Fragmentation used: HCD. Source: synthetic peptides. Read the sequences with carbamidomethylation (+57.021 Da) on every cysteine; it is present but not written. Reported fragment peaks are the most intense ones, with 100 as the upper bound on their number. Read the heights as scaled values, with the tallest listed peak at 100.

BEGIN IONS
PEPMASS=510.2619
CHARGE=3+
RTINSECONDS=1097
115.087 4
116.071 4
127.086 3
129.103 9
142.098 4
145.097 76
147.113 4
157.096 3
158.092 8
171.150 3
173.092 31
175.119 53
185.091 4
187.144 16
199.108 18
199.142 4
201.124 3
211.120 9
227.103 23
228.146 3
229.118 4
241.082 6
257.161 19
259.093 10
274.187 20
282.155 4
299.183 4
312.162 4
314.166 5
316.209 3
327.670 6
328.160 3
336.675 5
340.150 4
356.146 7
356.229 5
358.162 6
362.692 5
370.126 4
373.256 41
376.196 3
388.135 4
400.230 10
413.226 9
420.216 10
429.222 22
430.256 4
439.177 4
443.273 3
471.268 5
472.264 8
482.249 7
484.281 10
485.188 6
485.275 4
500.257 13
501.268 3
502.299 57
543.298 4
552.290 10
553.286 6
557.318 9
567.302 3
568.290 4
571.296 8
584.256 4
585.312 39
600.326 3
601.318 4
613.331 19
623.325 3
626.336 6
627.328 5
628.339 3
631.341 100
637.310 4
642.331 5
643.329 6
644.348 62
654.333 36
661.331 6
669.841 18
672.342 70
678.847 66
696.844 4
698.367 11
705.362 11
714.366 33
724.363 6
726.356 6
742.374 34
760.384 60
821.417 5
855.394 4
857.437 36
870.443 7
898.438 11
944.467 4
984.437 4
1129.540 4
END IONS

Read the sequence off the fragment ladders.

The precursor ion at m/z 510.2619 carries charge 3+, so its neutral mass is 1527.764 Da.

y series, C-terminal end first, starting from the mass of water plus a proton (19.018):
y1 175.119: +156.101 = R
y2 274.187: +99.068 = V
y3 373.256: +99.069 = V
y4 502.299: +129.043 = E
y5 631.341: +129.042 = E
y6 760.384: +129.043 = E
y7 857.437: +97.053 = P
y8 944.467: +87.030 = S
y10 1129.540: +185.073 = a gap consistent with A + N, or G + Q
From the last y ion to the whole peptide (MH+): 399.23 = a stretch of undetermined residues

b series, reading in from the N-terminus, initial value a proton (1.007):
b2 173.092: +172.085 = a gap consistent with A + T
b4 400.230: +227.138 = a gap consistent with A + R, or L/I + N, or Q + V
b5 471.268: +71.038 = A
b6 585.312: +114.044 = N
b7 672.342: +87.030 = S
b9 898.438: +226.096 = a gap consistent with E + P

From these steps alone: <gap 172.085><gap 227.138>ANSPEEEVVR.

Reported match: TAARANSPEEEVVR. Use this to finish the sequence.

172.085 = TA (calculated 172.085)
227.138 = AR (calculated 227.138)
Peptide mass: 1527.764 Da (calculated).

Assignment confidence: 99%
Annotated peaks:
a2 145.097
internal-SP-CO 157.096
y1-NH3 158.092
b2 173.092
y1 175.119
internal-SP 185.091
internal-PE-CO 199.108
internal-EV-CO 201.124
internal-PE 227.103
internal-AR 228.146
internal-EV 229.118
internal-EE-H2O 241.082
y2-NH3 257.161
internal-EE 259.093
y2 274.187
internal-AAR 299.183
b7-H2O 2+ 327.670
b7-NH3 2+ 328.160
b7 2+ 336.675
internal-EEV-H2O 340.150
internal-PEE 356.146
y3-NH3 356.229
internal-EEV 358.162
internal-EEE-H2O 370.126
y3 373.256
b8-H2O 2+ 376.196
internal-EEE 388.135
b4 400.230
internal-ARAN 413.226
y7-H2O 2+ 420.216
y7 2+ 429.222
a5 443.273
b5 471.268
internal-PEEE 485.188
y4-NH3 485.275
y4 502.299
a6 557.318
b6-H2O 567.302
b6-NH3 568.290
internal-PEEEV 584.256
b6 585.312
y5-H2O 613.331
y5 631.341
y11 2+ 643.329
a7 644.348
b7-H2O 654.333
y12-H2O 2+ 669.841
b7 672.342
y12 2+ 678.847
y13-H2O 2+ 705.362
y13 2+ 714.366
y6-H2O 742.374
y6 760.384
y7 857.437
a9 870.443
b9 898.438
y8 944.467
y10 1129.540